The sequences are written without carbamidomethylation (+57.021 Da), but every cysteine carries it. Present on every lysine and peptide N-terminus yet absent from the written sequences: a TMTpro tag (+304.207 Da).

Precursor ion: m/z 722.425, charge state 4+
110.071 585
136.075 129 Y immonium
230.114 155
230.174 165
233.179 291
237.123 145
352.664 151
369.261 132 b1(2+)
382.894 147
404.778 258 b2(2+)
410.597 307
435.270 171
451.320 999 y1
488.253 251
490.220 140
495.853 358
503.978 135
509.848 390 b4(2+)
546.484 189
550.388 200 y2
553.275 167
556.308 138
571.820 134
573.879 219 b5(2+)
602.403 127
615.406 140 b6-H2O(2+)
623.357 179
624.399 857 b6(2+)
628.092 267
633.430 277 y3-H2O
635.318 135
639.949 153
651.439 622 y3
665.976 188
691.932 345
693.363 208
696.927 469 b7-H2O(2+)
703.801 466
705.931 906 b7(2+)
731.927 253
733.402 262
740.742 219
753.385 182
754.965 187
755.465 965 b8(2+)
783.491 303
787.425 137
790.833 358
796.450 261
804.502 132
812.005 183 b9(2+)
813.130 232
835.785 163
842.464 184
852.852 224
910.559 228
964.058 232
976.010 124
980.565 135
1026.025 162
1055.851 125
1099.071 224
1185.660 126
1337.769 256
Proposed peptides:
  KAPIQTYVLGANNQETVK, 0.99
Modifications: only the fixed ones
Monoisotopic mass: 2885.6796 Da
Matched intensity: 39%
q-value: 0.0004
Source protein: CWF19-like protein 1 (CWF19L1, Q69YN2)
Neutral mass: 2885.671 Da

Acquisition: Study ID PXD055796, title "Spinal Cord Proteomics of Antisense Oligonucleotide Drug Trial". Organism: Homo sapiens. Conditions of this sample: run type: fraction series; material: spinal cord tissue; extract: high-pH reversed-phase peptide fraction; fraction: 28. Proteolysis: trypsin. Peptides were fragmented with HCD and the spectra were recorded on Orbitrap Astral.